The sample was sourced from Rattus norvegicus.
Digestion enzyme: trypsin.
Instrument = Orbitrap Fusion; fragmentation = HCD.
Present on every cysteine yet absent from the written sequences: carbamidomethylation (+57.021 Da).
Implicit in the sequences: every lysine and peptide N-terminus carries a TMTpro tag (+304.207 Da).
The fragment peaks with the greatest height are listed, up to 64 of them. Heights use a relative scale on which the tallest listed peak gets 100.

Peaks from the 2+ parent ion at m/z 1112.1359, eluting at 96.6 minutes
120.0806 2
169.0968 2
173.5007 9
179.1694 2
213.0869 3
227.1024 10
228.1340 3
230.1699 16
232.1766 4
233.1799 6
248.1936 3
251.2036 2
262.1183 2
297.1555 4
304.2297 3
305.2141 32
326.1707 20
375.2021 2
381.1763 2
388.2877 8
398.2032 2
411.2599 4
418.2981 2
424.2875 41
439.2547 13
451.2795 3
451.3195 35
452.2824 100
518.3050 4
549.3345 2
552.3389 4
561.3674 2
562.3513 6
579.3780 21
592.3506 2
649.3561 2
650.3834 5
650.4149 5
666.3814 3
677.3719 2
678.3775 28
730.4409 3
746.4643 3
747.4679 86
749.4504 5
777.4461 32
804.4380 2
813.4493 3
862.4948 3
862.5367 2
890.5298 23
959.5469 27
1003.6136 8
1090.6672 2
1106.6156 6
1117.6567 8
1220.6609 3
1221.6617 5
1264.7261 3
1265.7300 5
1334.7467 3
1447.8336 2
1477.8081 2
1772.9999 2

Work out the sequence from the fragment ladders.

Neutral mass 2222.257 Da (precursor m/z 1112.1359, 2+).

y series, C-terminal end first, starting from the mass of water plus a proton (19.018):
y1 451.3195: +432.3017 = K(+304.21)
y2 579.3780: +128.0585 = Q
y3 650.4149: +71.0369 = A
y4 747.4679: +97.0530 = P
y5 862.4948: +115.0269 = D
y6 959.5469: +97.0521 = P
y7 1106.6156: +147.0687 = F
y8 1220.6609: +114.0453 = N
Beyond the last y ion, up to the whole peptide (MH+): 1002.60 = a gap, not read here

b series, read from the N-terminus, beginning at a proton (1.007):
b1 452.2824: +451.2751 = F with the terminal +304.21
b2 549.3345: +97.0521 = P
b3 678.3775: +129.0430 = E
b4 777.4461: +99.0686 = V
b5 890.5298: +113.0837 = L/I
b6 1003.6136: +113.0838 = L/I
b7 1117.6567: +114.0431 = N
b8 1264.7261: +147.0694 = F

The peptide that matches is FPEVIINFPDPAQK, with a calculated mass of 2222.260 Da. Caveat: nothing in these steps tells L from I.

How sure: 99%
What each peak is: {"451.3195": "y1", "579.3780": "y2", "650.4149": "y3", "747.4679": "y4", "862.4948": "y5", "959.5469": "y6", "1106.6156": "y7", "1220.6609": "y8", "452.2824": "b1", "549.3345": "b2", "678.3775": "b3", "777.4461": "b4", "890.5298": "b5", "1003.6136": "b6", "1117.6567": "b7", "1264.7261": "b8", "561.3674": "y2-18", "562.3513": "y2-17", "730.4409": "y4-17", "424.2875": "a1", "650.3834": "a3", "749.4504": "a4", "862.5367": "a5", "169.0968": "internal-PA", "213.0869": "internal-PD", "227.1024": "internal-PE", "228.1340": "internal-IN", "262.1183": "internal-NF", "297.1555": "internal-PAQ", "326.1707": "internal-PEV", "375.2021": "internal-INF", "381.1763": "internal-PDPA", "439.2547": "internal-PEVI", "552.3389": "internal-PEVII", "666.3814": "internal-PEVIIN", "120.0806": "F immonium", "305.2141": "cleaved tag"}